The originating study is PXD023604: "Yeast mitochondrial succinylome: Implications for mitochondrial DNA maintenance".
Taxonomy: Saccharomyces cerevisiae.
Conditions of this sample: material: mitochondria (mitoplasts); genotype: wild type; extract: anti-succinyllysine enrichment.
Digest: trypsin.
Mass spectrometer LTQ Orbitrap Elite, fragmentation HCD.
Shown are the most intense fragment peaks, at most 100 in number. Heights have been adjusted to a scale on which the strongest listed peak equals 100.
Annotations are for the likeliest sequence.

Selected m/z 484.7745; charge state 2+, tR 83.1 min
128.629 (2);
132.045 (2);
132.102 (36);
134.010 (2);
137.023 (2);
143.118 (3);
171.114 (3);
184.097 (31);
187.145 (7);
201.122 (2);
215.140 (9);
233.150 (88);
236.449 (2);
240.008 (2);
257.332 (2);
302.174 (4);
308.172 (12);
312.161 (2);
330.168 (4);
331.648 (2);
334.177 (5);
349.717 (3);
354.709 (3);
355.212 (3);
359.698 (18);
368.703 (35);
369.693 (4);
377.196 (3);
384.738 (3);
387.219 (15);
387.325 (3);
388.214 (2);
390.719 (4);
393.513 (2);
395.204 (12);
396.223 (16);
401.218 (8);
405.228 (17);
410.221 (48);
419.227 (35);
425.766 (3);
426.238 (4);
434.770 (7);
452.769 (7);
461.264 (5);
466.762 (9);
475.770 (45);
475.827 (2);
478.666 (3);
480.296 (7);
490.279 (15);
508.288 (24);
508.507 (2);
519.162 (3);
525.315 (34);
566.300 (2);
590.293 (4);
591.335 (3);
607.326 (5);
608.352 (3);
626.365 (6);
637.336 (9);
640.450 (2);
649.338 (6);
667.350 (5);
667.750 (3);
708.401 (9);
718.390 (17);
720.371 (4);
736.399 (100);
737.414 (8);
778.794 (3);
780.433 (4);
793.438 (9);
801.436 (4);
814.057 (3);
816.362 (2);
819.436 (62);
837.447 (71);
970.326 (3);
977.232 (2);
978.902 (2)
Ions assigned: y(1) at 132.10 | a(2) at 143.12 | b(2) at 171.11 | int SL at 201.12 | y(2)-H2O at 215.14 | y(2) at 233.15 | b(3) at 308.17 | int K[Succinyl]T at 330.17 | b(6)-H2O²⁺ at 359.70 | b(6)²⁺ at 368.70 | b(4)-H2O at 377.20 | y(6)-H2O²⁺ at 390.72 | b(4) at 395.20 | b(7)-H2O²⁺ at 410.22 | b(7)²⁺ at 419.23 | y(7)-H2O²⁺ at 426.24 | y(3) at 461.26 | precursor-H2O²⁺ at 475.77 | a(5) at 480.30 | b(5)-H2O at 490.28 | b(5) at 508.29 | a(6) at 708.40 | b(6)-H2O at 718.39 | b(6) at 736.40 | b(7)-H2O at 819.44 | b(7) at 837.45
Assignment: VAHSLK[Succinyl]TL - 90%
PTMs: succinylation on K6
Intensity explained: 69%
Backbone bonds with an ion: 6 of 7
Protein: Fumarate hydratase, mitochondrial (FUM1, P08417)
Position in protein: 240-247
Species: Saccharomyces cerevisiae
Termini: one end was not made by the enzyme
Stretches of unproven order: V1-A2